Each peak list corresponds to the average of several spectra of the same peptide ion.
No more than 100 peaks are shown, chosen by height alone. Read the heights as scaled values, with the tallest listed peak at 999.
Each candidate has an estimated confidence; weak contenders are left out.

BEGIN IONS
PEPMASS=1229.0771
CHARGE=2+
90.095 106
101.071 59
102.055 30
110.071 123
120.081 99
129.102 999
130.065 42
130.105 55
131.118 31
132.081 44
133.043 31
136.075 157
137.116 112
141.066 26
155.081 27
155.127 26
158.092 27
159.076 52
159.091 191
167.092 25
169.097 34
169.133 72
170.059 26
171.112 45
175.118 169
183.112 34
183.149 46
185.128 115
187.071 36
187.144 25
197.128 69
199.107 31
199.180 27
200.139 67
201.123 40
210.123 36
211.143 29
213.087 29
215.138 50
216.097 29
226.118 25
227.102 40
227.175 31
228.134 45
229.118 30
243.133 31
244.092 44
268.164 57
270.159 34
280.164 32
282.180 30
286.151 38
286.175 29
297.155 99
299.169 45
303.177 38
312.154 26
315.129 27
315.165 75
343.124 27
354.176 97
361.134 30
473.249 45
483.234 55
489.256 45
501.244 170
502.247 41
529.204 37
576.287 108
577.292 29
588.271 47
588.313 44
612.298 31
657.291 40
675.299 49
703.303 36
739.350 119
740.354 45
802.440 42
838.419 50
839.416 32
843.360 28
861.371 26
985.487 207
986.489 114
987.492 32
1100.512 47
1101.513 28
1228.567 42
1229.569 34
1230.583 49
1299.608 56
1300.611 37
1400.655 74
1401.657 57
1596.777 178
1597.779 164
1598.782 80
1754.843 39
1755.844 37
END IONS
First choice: DAKWSDGTPVTAQDFVYSWQR
Reliability: 99%
Modified residues: none
Matched intensity: 49%
Backbone bonds with an ion: 16 of 20
Order not fixed by the main ion series: D1-A2, G7-T8, P9-V10, A12-Q13
Assigned peaks: 175.118 y1, 303.177 y2, 489.256 y3, 576.287 y4, 739.350 y5, 838.419 y6, 985.487 y7, 1100.512 y8, 1299.608 y10, 1400.655 y11, 1596.777 y13, 1754.843 y15, 187.071 b2, 315.165 b3, 501.244 b4, 588.271 b5, 703.303 b6, 861.371 b8, 158.092 y1-NH3, 286.151 y2-NH3, 297.155 b3-H2O, 483.234 b4-H2O, 843.360 b8-H2O, 159.076 a2, 473.249 a4, 675.299 a6, 315.129 int. AQD, 361.134 int. SDGT, 612.298 int. PVTAQD, 101.071 Imm-Q, 120.081 Imm-F, 136.075 Imm-Y, 159.091 Imm-W, 502.247 b4 13C, 577.292 y4 13C, 740.354 y5 13C, 839.416 y6 13C, 986.489 y7 13C, 987.492 y7 13C2, 1101.513 y8 13C, 1300.611 y10 13C, 1401.657 y11 13C, 1597.779 y13 13C, 1598.782 y13 13C2, 1755.844 y15 13C

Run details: The sample originates from Escherichia coli. Ion dissociation was performed by HCD.